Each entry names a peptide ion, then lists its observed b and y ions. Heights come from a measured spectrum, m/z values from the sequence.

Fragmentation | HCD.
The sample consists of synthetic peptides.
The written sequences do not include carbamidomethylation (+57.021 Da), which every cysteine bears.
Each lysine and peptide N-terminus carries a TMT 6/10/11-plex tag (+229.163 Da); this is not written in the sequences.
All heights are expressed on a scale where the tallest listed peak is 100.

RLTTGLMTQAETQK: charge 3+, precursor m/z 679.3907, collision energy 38
• 193.639 <2> [b1++]
• 303.195 <4> [y3++]
• 376.276 <100> [y1+]
• 379.740 <21> [b5++]
• 386.271 <6> [b1+]
• 436.282 <45> [b6++]
• 467.264 <2> [y6++]
• 501.802 <51> [b7++]
• 504.334 <50> [y2+]
• 552.326 <41> [b8++]
• 605.382 <86> [y3+]
• 616.355 <70> [b9++]
• 651.874 <23> [b10++]
• 716.395 <26> [b11++]
• 734.425 <47> [y4+]
• 758.472 <16> [b5+]
• 766.919 <3> [b12++]
• 805.462 <51> [y5+]
• 871.556 <30> [b6+]
• 933.520 <12> [y6+]
• 1002.597 <13> [b7+]
• 1034.568 <10> [y7+]
• 1103.644 <7> [b8+]
• 1231.703 <2> [b9+]

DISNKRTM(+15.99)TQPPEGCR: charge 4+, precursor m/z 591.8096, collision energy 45
• 175.119 <85> [y1+]
• 309.637 <18> [y5++]
• 335.150 <6> [y2+]
• 345.197 <83> [b1+]
• 358.163 <27> [y6++]
• 391.577 <12> [b6+++]
• 392.171 <100> [y3+]
• 425.259 <9> [b7+++]
• 458.281 <35> [b2+]
• 507.953 <5> [b9+++]
• 508.811 <61> [b5++]
• 521.214 <24> [y4+]
• 545.313 <28> [b3+]
• 550.640 <20> [b10+++]
• 586.861 <5> [b6++]
• 618.266 <100> [y5+]
• 659.356 <17> [b4+]
• 674.014 <4> [y15+++]
• 677.363 <7> [b14+++]
• 715.319 <100> [y6+]
• 843.378 <25> [y7+]
• 944.425 <11> [y8+]

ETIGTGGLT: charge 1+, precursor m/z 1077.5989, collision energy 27
• 359.213 <16> [b1+]
• 460.260 <27> [b2+]
• 505.262 <2> [y6+]
• 573.345 <54> [b3+]
• 618.346 <3> [y7+]
• 630.366 <26> [b4+]
• 719.393 <6> [y8+]
• 731.414 <39> [b5+]
• 788.435 <21> [b6+]
• 845.457 <40> [b7+]
• 958.541 <100> [b8+]

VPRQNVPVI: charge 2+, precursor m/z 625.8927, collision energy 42
• 132.102 <4> [y1+]
• 231.170 <30> [y2+]
• 328.223 <25> [y3+]
• 329.239 <100> [b1+]
• 355.729 <8> [b4++]
• 412.751 <69> [b5++]
• 413.251 <24> [y7++]
• 426.291 <2> [b2+]
• 461.777 <3> [y8++]
• 462.285 <27> [b6++]
• 510.811 <42> [b7++]
• 560.345 <12> [b8++]
• 582.393 <5> [b3+]
• 669.393 <1> [y6+]
• 710.451 <1> [b4+]
• 824.494 <15> [b5+]
• 825.494 <5> [y7+]
• 922.547 <29> [y8+]
• 923.562 <19> [b6+]

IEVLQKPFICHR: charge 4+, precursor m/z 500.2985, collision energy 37
• 175.119 <19> [y1+]
• 312.178 <6> [y2+]
• 343.254 <13> [b1+]
• 366.684 <2> [y5++]
• 415.211 <14> [y6++]
• 472.209 <19> [y3+]
• 472.297 <74> [b2+]
• 571.365 <100> [b3+]
• 585.293 <22> [y4+]
• 585.387 <39> [b6++]
• 593.839 <26> [y7++]
• 657.869 <16> [y8++]
• 684.449 <27> [b4+]
• 707.447 <3> [b8++]
• 714.411 <5> [y9++]
• 732.361 <19> [y5+]
• 829.414 <53> [y6+]

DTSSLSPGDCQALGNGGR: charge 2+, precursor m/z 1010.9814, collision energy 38
• 175.119 <14> [y1+]
• 232.140 <3> [y2+]
• 289.162 <14> [y3+]
• 345.197 <64> [b1+]
• 403.205 <7> [y4+]
• 446.245 <25> [b2+]
• 460.226 <25> [y5+]
• 533.277 <31> [b3+]
• 573.310 <14> [y6+]
• 601.273 <5> [y12++]
• 620.309 <68> [b4+]
• 644.347 <15> [y7+]
• 733.393 <58> [b5+]
• 772.406 <5> [y8+]
• 820.425 <86> [b6+]
• 932.437 <100> [y9+]
• 974.499 <5> [b8+]
• 1047.464 <5> [y10+]
• 1089.526 <27> [b9+]
• 1104.485 <7> [y11+]
• 1201.538 <51> [y12+]
• 1249.557 <3> [b10+]
• 1288.570 <27> [y13+]
• 1377.615 <3> [b11+]
• 1401.654 <7> [y14+]
• 1448.652 <3> [b12+]
• 1488.686 <5> [y15+]
• 1575.718 <3> [y16+]
• 1676.766 <5> [y17+]

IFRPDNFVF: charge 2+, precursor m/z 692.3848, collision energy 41
• 166.086 <8> [y1+]
• 265.155 <3> [y2+]
• 343.254 <24> [b1+]
• 429.755 <100> [b5++]
• 486.777 <37> [b6++]
• 490.323 <17> [b2+]
• 560.311 <14> [b7++]
• 609.845 <4> [b8++]
• 646.424 <4> [b3+]
• 738.346 <4> [y6+]
• 743.477 <1> [b4+]
• 858.503 <15> [b5+]
• 894.447 <5> [y7+]
• 972.546 <14> [b6+]
• 1041.515 <10> [y8+]
• 1119.615 <5> [b7+]

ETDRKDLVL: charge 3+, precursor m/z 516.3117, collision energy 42
• 132.102 <30> [y1+]
• 231.170 <35> [y2+]
• 359.213 <15> [b1+]
• 366.198 <30> [b4++]
• 460.260 <100> [b2+]
• 486.824 <55> [y6++]
• 544.337 <40> [y7++]
• 575.287 <95> [b3+]
• 602.340 <20> [b6++]
• 731.389 <10> [b4+]
• 816.539 <10> [y5+]

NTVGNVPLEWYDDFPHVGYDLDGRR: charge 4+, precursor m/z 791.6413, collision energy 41
• 175.119 <34> [y1+]
• 194.624 <2> [y3++]
• 308.680 <2> [y5++]
• 344.213 <10> [b1+]
• 388.242 <16> [y3+]
• 445.261 <23> [b2+]
• 476.236 <2> [y8++]
• 525.770 <3> [y9++]
• 544.329 <18> [b3+]
• 594.299 <4> [y10++]
• 601.351 <26> [b4+]
• 616.353 <2> [y5+]
• 642.826 <7> [y11++]
• 715.394 <100> [b5+]
• 731.379 <2> [y6+]
• 773.873 <7> [y13++]
• 814.462 <29> [b6+]
• 831.387 <4> [y14++]
• 912.919 <5> [y15++]
• 951.464 <2> [y8+]
• 1005.958 <2> [y16++]
• 1153.641 <2> [b9+]

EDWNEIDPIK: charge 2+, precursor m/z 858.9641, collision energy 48
• 359.213 <37> [b1+]
• 376.276 <58> [y1+]
• 474.240 <100> [b2+]
• 489.360 <10> [y2+]
• 586.413 <30> [y3+]
• 660.319 <10> [b3+]
• 774.362 <17> [b4+]
• 903.405 <9> [b5+]
• 1131.516 <1> [b7+]

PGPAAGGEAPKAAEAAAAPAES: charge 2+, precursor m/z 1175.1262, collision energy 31
• 235.092 <2> [y2+]
• 384.244 <7> [b2+]
• 403.182 <28> [y4+]
• 474.219 <8> [y5+]
• 552.334 <5> [b4+]
• 623.371 <8> [b5+]
• 680.393 <3> [b6+]
• 696.406 <7> [b11++]
• 731.925 <7> [b12++]
• 767.443 <7> [b13++]
• 831.964 <18> [b14++]
• 866.457 <8> [b8+]
• 867.483 <23> [b15++]
• 903.002 <33> [b16++]
• 937.494 <10> [b9+]
• 938.520 <63> [b17++]
• 974.039 <100> [b18++]
• 1058.084 <5> [b20++]
• 1122.605 <10> [b21++]
• 1412.758 <2> [y13+]

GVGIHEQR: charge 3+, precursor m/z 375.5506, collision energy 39
• 175.119 <24> [y1+]
• 285.143 <25> [y4++]
• 287.192 <26> [b1+]
• 303.178 <42> [y2+]
• 347.216 <1> [b5++]
• 386.260 <31> [b2+]
• 432.220 <38> [y3+]
• 443.282 <100> [b3+]
• 556.366 <19> [b4+]
• 569.279 <22> [y4+]
• 682.363 <2> [y5+]
• 739.385 <6> [y6+]

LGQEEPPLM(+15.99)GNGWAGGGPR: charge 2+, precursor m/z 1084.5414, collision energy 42
• 175.119 <17> [y1+]
• 272.172 <15> [y2+]
• 329.193 <15> [y3+]
• 343.254 <84> [b1+]
• 386.215 <13> [y4+]
• 400.276 <64> [b2+]
• 443.236 <22> [y5+]
• 514.273 <20> [y6+]
• 528.334 <93> [b3+]
• 657.377 <100> [b4+]
• 700.353 <5> [y7+]
• 757.374 <17> [y8+]
• 786.419 <74> [b5+]
• 871.417 <7> [y9+]
• 883.472 <18> [b6+]
• 928.438 <30> [y10+]
• 1093.609 <5> [b8+]